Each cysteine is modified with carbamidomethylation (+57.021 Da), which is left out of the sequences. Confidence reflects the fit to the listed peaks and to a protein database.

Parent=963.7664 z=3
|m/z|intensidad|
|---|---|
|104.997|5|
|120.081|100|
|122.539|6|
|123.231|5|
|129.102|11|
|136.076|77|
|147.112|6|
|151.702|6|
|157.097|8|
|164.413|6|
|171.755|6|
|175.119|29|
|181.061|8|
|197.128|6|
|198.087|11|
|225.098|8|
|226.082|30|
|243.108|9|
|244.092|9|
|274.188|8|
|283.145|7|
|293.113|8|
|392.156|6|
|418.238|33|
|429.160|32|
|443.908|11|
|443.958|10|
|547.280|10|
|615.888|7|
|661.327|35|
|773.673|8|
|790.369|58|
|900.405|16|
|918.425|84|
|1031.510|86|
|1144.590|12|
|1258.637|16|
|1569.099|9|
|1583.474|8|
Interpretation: QNPSEDEFTGSFYENLLQENEGSVR, highly likely, 90%
Mods: none; Formula: C123H181N33O48; Error: +1.3 ppm; From protein: mannose-6-phosphate isomerase (manA, A0AAE6M811); Residues: 178-202; Residues the ladder does not order: Q1-N2, P3-E14, G22-S23
Fragment assignments: imm. F 120.08; y(9) 1031.51; y(8) 918.43; imm. Y 136.08; y(7) 790.37; y(6) 661.33; y(4) 418.24; int PSED 429.16; b(2)-NH3 226.08; y(1) 175.12; y(11) 1258.64; y(10) 1144.59; y(5) 547.28; int EN 244.09; b(2) 243.11; b(2)-H2O 225.10; y(2) 274.19; int YE 293.11

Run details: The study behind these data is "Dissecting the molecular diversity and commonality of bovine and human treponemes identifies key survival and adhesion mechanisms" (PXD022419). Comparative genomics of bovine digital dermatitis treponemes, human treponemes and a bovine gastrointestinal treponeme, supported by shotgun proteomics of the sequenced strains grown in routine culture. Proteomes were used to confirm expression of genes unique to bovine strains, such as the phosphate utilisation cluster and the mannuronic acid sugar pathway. Sample details: material: cell pellet. Proteins were proteolysed with trypsin. The instrument used was Q Exactive.